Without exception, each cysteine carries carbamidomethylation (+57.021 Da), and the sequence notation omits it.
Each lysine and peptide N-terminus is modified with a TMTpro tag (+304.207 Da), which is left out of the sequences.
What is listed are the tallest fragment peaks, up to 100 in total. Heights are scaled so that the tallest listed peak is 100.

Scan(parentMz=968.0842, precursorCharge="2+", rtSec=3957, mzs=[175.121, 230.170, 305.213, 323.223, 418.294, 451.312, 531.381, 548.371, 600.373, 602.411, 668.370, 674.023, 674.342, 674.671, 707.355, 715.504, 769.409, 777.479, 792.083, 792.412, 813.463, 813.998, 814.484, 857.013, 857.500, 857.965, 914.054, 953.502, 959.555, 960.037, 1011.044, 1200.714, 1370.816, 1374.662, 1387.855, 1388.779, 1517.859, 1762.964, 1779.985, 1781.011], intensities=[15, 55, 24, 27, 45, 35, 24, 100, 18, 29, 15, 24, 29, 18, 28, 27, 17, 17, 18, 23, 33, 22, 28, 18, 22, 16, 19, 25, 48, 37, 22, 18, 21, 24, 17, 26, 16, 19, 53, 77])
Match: IIAINSELTQPK (prob. 99%)
PTMs: only the fixed ones | Formula: C75[13C]14H153N17[15N]4O25 | Monoisotopic mass: 1934.1698 Da | Matched intensity: 32% | Observed mass: 1934.154 Da | Stretches of unproven order: N5-L8, T9-Q10
Interpreted peaks:
ion	m/z
tag ion	305.213
b1	418.294
y1	451.312
b2	531.381
y2	548.371
b3	602.411
b4	715.504
y4	777.479
p-17^2	959.555
y11	1517.859

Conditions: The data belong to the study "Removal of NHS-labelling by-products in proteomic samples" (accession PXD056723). Species listed for the study: Homo sapiens and Bos taurus. Sample details: strain: Expi293; material: cell line tryptic peptides; treatment: Tris quench. Proteins were cut into peptides with trypsin. The mass spectrometer used was Orbitrap Ascend, with HCD as the fragmentation method.